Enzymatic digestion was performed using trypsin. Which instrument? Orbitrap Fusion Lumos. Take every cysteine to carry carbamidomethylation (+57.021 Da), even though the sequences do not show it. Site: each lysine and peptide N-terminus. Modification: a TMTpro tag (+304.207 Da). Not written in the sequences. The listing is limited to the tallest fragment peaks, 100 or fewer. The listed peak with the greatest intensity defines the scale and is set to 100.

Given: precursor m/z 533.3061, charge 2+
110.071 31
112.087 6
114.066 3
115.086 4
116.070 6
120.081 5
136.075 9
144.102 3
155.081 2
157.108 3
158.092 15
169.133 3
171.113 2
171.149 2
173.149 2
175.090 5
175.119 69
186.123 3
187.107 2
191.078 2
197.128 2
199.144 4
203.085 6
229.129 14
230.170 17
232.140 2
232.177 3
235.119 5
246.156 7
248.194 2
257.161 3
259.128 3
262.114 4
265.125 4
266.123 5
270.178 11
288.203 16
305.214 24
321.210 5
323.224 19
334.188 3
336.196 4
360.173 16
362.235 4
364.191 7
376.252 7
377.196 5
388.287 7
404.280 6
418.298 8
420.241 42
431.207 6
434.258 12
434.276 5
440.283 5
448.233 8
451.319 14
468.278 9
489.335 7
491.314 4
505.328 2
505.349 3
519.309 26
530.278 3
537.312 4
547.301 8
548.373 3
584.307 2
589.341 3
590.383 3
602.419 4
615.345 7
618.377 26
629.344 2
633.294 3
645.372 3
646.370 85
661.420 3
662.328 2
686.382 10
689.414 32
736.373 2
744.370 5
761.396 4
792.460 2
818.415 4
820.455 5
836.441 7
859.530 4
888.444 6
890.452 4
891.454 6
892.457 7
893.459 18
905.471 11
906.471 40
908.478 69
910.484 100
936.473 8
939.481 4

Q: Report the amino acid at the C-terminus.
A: R (arginine).

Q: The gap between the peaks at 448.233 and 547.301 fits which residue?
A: The spacing of 99.068 matches valine (V), whose residue mass is 99.068.

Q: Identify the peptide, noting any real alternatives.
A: DVVAMAR
Estimated probability: 99%

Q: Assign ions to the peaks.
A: 175.119 y1, 246.156 y2, 377.196 y3, 448.233 y4, 547.301 y5, 646.370 y6, 420.241 b1, 519.309 b2, 618.377 b3, 689.414 b4, 820.455 b5, 157.108 y1-H2O, 158.092 y1-NH3, 229.129 y2-NH3, 360.173 y3-NH3, 431.207 y4-NH3, 530.278 y5-NH3, 629.344 y6-NH3, 491.314 a2, 590.383 a3, 661.420 a4, 792.460 a5, 112.087 immonium R-NH3, 305.214 whole tag